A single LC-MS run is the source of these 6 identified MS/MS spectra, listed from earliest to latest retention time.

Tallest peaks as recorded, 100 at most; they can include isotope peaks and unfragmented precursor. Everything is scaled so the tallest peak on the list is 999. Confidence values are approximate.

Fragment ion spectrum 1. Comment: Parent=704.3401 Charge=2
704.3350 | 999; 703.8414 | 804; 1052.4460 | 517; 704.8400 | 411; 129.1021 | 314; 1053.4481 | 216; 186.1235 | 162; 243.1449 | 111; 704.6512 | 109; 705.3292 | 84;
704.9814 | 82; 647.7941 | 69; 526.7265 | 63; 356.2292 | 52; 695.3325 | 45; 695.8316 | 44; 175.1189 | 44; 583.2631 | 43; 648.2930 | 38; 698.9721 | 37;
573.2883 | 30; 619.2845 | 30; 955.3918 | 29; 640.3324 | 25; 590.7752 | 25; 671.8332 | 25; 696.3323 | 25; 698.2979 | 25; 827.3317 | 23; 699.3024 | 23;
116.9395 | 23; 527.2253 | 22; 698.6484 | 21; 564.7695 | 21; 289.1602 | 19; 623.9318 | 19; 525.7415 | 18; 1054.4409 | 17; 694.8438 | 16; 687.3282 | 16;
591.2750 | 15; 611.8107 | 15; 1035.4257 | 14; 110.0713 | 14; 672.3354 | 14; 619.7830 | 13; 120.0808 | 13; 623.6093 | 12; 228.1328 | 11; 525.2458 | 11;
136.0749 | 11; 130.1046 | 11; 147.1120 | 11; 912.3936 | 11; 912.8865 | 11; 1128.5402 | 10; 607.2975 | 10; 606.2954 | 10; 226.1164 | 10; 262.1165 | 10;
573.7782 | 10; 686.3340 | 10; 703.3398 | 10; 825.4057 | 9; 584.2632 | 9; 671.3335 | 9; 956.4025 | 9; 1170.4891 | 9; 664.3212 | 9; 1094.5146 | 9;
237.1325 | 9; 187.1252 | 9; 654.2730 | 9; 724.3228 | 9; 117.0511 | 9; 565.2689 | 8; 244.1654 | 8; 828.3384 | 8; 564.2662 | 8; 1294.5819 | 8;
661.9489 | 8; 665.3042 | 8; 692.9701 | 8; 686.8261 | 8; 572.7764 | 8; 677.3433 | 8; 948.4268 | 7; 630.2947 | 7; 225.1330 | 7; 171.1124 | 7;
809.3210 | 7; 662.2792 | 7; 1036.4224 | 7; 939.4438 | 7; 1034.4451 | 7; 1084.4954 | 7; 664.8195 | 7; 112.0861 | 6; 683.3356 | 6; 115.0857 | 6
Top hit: IGGKPQEDNMYR [high, 99%]
Precursor neutral mass: 1406.666 Da
Peak assignments: {"175.1189": "y1", "583.2631": "y4", "698.2979": "y5", "827.3317": "y6", "955.3918": "y7", "1052.4460": "y8", "526.7265": "y8++", "590.7752": "y9++", "619.2845": "y10++", "1294.5819": "y11", "647.7941": "y11++", "171.1124": "b2", "228.1328": "b3", "356.2292": "b4", "825.4057": "b8", "939.4438": "b9", "809.3210": "y6-H2O", "1034.4451": "y8-H2O", "1035.4257": "y8-NH3", "695.3325": "precursor-H2O++", "704.3350": "precursor++", "186.1235": "internal GK", "226.1164": "internal PQ", "243.1449": "internal GGK", "112.0861": "imm. R-NH3", "136.0749": "imm. Y", "187.1252": "internal GK M+1", "527.2253": "y8++ M+1", "584.2632": "y4 M+1", "591.2750": "y9++ M+1", "619.7830": "y10++ M+1", "648.2930": "y11++ M+1", "695.8316": "precursor-H2O++ M+1", "696.3323": "precursor-H2O++ M+2", "704.8400": "precursor++ M+1", "828.3384": "y6 M+1", "956.4025": "y7 M+1", "1036.4224": "y8-NH3 M+1", "1053.4481": "y8 M+1"}

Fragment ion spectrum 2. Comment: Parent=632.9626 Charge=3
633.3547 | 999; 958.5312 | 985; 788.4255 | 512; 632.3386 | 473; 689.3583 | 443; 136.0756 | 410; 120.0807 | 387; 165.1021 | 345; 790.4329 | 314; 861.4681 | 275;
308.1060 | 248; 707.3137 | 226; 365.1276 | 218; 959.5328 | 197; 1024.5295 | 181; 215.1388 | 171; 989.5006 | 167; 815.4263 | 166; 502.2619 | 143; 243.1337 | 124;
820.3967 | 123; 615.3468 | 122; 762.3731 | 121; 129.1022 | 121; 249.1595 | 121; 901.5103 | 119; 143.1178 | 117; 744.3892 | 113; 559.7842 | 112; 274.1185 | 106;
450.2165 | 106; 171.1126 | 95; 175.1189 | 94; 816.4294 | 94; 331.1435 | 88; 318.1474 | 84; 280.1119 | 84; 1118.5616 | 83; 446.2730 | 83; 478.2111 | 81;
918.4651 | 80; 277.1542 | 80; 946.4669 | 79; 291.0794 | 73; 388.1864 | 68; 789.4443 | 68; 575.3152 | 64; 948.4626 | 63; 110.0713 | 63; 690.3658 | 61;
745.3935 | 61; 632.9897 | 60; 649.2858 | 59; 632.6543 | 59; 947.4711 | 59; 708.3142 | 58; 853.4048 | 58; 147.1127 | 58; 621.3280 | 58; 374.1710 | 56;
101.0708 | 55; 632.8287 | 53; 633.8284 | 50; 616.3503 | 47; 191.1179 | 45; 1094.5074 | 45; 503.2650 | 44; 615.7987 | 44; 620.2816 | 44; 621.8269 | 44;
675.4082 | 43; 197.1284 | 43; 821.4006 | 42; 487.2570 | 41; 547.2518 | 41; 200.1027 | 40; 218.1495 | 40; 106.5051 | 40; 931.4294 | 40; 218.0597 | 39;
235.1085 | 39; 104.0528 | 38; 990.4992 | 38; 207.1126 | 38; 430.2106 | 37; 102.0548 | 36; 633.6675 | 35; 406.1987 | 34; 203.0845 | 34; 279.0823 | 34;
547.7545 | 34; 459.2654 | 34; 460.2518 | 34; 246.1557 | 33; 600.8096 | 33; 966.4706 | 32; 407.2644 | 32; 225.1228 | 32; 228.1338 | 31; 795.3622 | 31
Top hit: ENGLEYTAAQISC(cam)ANGAK [fairly high, 90%]
Precursor neutral mass: 1895.866 Da
Peak assignments: {"147.1127": "y1", "218.1495": "y2", "460.2518": "y5", "620.2816": "y6", "707.3137": "y7", "820.3967": "y8", "948.4626": "y9", "129.1022": "y1-H2O", "102.0548": "a1", "101.0708": "imm. Q", "136.0756": "imm. Y", "708.3142": "y7 M+1", "821.4006": "y8 M+1"}
Probably co-isolated: FC(cam)GLVNESLAR/2 at m/z 633.32, with y1 175.1189, y2 246.1557, b2 308.1060, b3 365.1276, y4 446.2730, b4 478.2111, y5 575.3152, y6 689.3583, y7 788.4255, y8 901.5103, y9 958.5312, y10 1118.5616

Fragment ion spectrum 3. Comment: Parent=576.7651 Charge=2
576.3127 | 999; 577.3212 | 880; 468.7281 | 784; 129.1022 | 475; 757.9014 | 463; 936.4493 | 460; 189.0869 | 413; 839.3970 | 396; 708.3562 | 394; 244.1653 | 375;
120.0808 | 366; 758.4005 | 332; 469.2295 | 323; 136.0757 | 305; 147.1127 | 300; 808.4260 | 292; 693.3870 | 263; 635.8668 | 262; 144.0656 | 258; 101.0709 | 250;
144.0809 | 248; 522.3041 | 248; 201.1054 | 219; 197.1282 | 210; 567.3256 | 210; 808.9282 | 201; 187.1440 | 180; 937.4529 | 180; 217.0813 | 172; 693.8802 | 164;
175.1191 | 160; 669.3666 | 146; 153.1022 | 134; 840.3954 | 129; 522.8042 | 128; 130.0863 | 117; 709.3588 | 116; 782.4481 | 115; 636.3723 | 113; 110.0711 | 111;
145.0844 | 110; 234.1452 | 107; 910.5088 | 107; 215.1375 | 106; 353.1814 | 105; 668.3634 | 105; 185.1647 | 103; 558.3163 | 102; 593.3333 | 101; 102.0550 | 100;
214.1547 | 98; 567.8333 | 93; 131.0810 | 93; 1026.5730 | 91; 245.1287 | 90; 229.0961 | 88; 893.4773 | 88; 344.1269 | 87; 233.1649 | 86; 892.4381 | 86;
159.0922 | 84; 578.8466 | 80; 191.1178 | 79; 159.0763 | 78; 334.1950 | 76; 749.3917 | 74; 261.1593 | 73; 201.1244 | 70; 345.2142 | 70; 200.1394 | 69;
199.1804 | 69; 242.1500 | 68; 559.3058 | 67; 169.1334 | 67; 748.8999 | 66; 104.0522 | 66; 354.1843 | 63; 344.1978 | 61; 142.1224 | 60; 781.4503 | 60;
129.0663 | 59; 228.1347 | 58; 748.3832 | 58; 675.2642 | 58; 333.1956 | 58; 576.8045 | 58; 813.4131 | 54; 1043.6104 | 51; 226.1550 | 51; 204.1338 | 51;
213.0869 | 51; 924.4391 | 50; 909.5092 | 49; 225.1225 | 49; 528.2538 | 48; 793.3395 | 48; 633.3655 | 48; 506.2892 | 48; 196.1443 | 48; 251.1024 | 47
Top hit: DTPMDFTTPK [high, 99%]
Precursor neutral mass: 1151.516 Da
Peak assignments: {"147.1127": "y1", "244.1653": "y2", "345.2142": "y3", "593.3333": "y5", "708.3562": "y6", "839.3970": "y7", "936.4493": "y8", "468.7281": "y8++", "217.0813": "b2", "129.1022": "y1-H2O", "130.0863": "y1-NH3", "226.1550": "y2-H2O", "189.0869": "a2", "344.1269": "internal PMD", "104.0522": "imm. M", "120.0808": "imm. F", "469.2295": "y8++ M+1", "709.3588": "y6 M+1", "840.3954": "y7 M+1", "937.4529": "y8 M+1"}

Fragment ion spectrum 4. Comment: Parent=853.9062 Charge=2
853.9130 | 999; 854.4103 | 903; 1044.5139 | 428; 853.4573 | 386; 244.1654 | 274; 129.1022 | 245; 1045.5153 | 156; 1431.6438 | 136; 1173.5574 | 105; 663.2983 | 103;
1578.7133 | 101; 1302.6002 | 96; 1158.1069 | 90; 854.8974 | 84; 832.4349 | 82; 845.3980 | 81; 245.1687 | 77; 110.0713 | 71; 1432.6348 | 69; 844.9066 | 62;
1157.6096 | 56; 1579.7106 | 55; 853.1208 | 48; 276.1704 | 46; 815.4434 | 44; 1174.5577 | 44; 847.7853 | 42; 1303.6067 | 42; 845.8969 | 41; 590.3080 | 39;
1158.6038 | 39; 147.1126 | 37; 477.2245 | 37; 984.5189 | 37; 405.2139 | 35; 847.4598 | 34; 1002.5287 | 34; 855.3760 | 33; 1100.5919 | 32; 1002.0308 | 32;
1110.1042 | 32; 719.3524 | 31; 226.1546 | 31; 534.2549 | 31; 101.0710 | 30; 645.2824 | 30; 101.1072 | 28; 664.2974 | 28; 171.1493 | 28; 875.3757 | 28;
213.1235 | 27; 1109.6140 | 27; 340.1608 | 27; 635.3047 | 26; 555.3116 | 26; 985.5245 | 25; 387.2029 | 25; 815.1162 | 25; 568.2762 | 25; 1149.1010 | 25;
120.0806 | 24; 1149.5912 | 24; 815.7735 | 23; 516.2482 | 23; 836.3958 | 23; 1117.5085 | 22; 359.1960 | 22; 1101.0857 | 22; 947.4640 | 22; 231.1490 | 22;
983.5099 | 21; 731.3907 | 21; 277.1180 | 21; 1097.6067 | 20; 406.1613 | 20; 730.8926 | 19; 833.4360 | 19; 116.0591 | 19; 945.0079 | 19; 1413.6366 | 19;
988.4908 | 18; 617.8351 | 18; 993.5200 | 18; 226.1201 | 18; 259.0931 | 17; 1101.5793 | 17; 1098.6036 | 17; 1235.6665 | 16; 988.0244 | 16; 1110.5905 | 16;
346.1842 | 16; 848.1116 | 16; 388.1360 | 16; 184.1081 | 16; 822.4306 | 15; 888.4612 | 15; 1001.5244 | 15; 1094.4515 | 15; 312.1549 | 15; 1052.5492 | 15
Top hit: KFEEEPDLEIMNGR [high, 99%]
Protein match: DNA topoisomerase 1 (topA, A0AB37MI84)
Residues: 716-729
Taxon: Bacteroides intestinalis
Precursor neutral mass: 1705.798 Da
Peak assignments: {"346.1842": "y3", "477.2245": "y4", "590.3080": "y5", "719.3524": "y6", "832.4349": "y7", "947.4640": "y8", "1044.5139": "y9", "1173.5574": "y10", "1302.6002": "y11", "1431.6438": "y12", "1578.7133": "y13", "276.1704": "b2", "405.2139": "b3", "534.2549": "b4", "663.2983": "b5", "875.3757": "b7", "1117.5085": "b9", "1413.6366": "y12-H2O", "387.2029": "b3-H2O", "516.2482": "b4-H2O", "645.2824": "b5-H2O", "101.1072": "a1", "635.3047": "a5", "844.9066": "precursor-H2O++", "845.3980": "precursor-NH3++", "259.0931": "internal EE", "277.1180": "internal FE", "388.1360": "internal EEE", "406.1613": "internal FEE", "120.0806": "imm. F", "664.2974": "b5 M+1", "833.4360": "y7 M+1", "845.8969": "precursor-NH3++ M+1", "1045.5153": "y9 M+1", "1174.5577": "y10 M+1", "1303.6067": "y11 M+1", "1432.6348": "y12 M+1", "1579.7106": "y13 M+1"}

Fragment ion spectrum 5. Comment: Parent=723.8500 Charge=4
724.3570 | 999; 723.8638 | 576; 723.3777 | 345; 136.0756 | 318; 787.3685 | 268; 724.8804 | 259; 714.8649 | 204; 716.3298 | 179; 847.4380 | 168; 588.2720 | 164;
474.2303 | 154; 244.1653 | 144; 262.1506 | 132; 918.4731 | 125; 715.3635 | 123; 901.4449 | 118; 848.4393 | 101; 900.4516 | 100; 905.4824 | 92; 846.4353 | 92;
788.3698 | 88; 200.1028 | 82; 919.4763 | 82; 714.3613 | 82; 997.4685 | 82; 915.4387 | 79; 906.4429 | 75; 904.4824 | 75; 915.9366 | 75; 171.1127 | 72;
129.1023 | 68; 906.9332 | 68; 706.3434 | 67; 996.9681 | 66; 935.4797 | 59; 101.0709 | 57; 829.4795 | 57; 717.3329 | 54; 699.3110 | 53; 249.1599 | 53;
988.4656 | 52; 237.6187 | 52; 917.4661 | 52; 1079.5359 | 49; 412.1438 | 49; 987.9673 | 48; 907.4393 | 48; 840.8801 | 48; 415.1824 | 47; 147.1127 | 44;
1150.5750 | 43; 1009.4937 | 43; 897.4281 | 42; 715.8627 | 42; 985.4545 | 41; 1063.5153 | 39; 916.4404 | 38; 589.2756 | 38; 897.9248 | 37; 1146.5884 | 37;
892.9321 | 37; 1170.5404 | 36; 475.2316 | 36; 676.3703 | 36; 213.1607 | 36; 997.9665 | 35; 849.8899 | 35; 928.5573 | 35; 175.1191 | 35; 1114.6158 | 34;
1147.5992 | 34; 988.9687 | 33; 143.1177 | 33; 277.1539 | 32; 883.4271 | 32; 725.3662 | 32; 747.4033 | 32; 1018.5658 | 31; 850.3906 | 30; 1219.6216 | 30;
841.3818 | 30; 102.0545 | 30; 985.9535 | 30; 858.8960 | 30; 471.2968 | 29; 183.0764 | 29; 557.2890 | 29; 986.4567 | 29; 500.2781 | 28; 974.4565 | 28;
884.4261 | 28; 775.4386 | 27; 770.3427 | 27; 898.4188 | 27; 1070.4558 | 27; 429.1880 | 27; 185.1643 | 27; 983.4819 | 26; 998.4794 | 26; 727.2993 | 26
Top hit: ESLNDTHYQGGKDAVTLYLAQNPDSR [fairly high, 90%]
Precursor neutral mass: 2891.371 Da
Peak assignments: {"175.1191": "y1", "262.1506": "y2", "474.2303": "y4", "237.6187": "y4++", "588.2720": "y5", "716.3298": "y6", "787.3685": "y7", "900.4516": "y8", "1063.5153": "y9", "858.8960": "b16++", "915.4387": "b17++", "996.9681": "b18++", "699.3110": "y6-NH3", "770.3427": "y7-NH3", "883.4271": "y8-NH3", "1070.4558": "b9-H2O", "849.8899": "b16-H2O++", "987.9673": "b18-H2O++", "102.0545": "a1", "429.1880": "internal HYQ", "101.0709": "imm. Q", "136.0756": "imm. Y", "475.2316": "y4 M+1", "589.2756": "y5 M+1", "717.3329": "y6 M+1", "788.3698": "y7 M+1", "850.3906": "b16-H2O++ M+1", "884.4261": "y8-NH3 M+1", "915.9366": "b17++ M+1", "916.4404": "b17++ M+2", "988.4656": "b18-H2O++ M+1", "988.9687": "b18-H2O++ M+2", "997.4685": "b18++ M+1", "997.9665": "b18++ M+2"}

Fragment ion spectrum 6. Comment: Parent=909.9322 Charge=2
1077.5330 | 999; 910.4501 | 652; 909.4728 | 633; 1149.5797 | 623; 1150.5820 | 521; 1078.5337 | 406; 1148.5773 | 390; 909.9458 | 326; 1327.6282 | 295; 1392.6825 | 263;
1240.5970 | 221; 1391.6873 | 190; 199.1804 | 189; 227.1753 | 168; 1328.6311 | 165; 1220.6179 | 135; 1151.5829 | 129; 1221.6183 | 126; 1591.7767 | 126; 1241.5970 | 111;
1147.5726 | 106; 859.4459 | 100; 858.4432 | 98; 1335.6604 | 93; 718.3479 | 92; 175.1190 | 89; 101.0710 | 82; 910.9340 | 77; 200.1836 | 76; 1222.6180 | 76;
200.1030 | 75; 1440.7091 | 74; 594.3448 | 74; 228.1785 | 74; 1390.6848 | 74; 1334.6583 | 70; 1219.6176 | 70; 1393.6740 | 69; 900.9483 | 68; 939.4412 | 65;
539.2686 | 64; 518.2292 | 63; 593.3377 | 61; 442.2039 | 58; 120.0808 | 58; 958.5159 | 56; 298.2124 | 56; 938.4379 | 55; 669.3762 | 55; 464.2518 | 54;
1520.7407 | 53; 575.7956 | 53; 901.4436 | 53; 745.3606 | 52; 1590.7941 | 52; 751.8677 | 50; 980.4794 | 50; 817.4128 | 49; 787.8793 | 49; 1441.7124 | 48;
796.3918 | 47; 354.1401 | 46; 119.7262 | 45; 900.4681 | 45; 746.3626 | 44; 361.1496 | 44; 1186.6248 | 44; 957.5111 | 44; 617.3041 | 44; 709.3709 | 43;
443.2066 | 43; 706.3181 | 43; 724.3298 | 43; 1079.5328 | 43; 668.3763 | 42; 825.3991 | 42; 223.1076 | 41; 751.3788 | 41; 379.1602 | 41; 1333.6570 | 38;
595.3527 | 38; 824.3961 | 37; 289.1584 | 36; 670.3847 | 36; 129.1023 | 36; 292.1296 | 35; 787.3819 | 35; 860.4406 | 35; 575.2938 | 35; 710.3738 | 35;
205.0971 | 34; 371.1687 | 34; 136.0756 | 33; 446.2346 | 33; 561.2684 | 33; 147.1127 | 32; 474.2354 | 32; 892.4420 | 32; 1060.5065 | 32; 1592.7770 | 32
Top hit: FGSSLSYPYVNSVENR [fairly high, 90%]
Precursor neutral mass: 1817.850 Da
Peak assignments: {"175.1190": "y1", "289.1584": "y2", "718.3479": "y6", "817.4128": "y7", "980.4794": "y8", "1077.5330": "y9", "539.2686": "y9++", "1240.5970": "y10", "1327.6282": "y11", "1440.7091": "y12", "205.0971": "b2", "292.1296": "b3", "379.1602": "b4", "1060.5065": "y9-NH3", "361.1496": "b4-H2O", "474.2354": "b5-H2O", "561.2684": "b6-H2O", "724.3298": "b7-H2O", "120.0808": "imm. F", "136.0756": "imm. Y", "1078.5337": "y9 M+1", "1079.5328": "y9 M+2", "1241.5970": "y10 M+1", "1328.6311": "y11 M+1", "1441.7124": "y12 M+1"}

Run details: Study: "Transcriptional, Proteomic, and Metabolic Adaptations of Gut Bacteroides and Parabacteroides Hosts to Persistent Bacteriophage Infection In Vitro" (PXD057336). enzyme=trypsin. Mass spectrometer Orbitrap Exploris 480, fragmentation HCD.